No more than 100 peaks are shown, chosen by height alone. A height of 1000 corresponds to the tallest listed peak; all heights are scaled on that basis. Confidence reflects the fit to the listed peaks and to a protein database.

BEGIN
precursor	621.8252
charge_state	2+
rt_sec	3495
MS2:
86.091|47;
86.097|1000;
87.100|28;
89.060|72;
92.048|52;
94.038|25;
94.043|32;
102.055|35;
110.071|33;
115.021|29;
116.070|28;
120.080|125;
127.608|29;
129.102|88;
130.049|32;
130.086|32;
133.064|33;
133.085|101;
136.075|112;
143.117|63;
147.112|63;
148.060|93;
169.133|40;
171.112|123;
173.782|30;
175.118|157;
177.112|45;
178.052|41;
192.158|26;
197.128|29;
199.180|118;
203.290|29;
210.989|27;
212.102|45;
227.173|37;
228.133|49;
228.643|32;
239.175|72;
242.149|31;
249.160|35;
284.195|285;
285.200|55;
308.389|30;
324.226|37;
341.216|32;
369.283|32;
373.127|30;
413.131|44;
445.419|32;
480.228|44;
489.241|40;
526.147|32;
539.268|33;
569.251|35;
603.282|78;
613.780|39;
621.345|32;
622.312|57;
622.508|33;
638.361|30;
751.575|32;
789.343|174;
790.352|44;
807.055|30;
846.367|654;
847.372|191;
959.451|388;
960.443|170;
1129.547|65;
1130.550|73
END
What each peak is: 175.118 -> y1 +R | 489.241 -> y4 +AQD | 603.282 -> y5 +N | 789.343 -> y7 +GE | 846.367 -> y8 +G | 959.451 -> y9 +L | 480.228 -> y9²⁺ | 1129.547 -> y11 +GI | 171.112 -> b2 +IG | 284.195 -> b3 +I | 143.117 -> a2 | 199.180 -> internal IL-CO | 227.173 -> internal IL | 228.133 -> internal LGG | 341.216 -> internal GILG | 86.097 -> imm. L/I | 102.055 -> imm. E | 87.100 -> imm. L/I 13C | 285.200 -> b3 13C | 790.352 -> y7 13C | 847.372 -> y8 13C | 1130.550 -> y11 13C
Proposed sequence: IGILGGENAQDR, 0.99
Modifications: none; Chemical formula: C51H87N17O19; Error: -0.5 ppm; Explained intensity: 63%; Neutral mass: 1241.636 Da

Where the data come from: Metaproteomics of free-living bacterioplankton (0.2–3 µm) during a North Sea spring phytoplankton bloom, sampled at 7 am and 9 pm on three consecutive days to resolve semi-diurnal changes, plus single morning samples six days before and four days after to capture longer-term changes. Each filter was analysed in replicate by gel fractionation LC-MS/MS. Conditions of this sample: organism: bacterioplankton community (unclassified bacteria); material: seawater, 0.2-3 µm filter fraction (free-living bacteria); setting: coastal North Sea, 1 m depth, spring phytoplankton bloom; time: sampling day 7; time of day: 9 pm (late); fraction: gel slice 20. Proteolytic enzyme: trypsin. Setup: Q Exactive, HCD.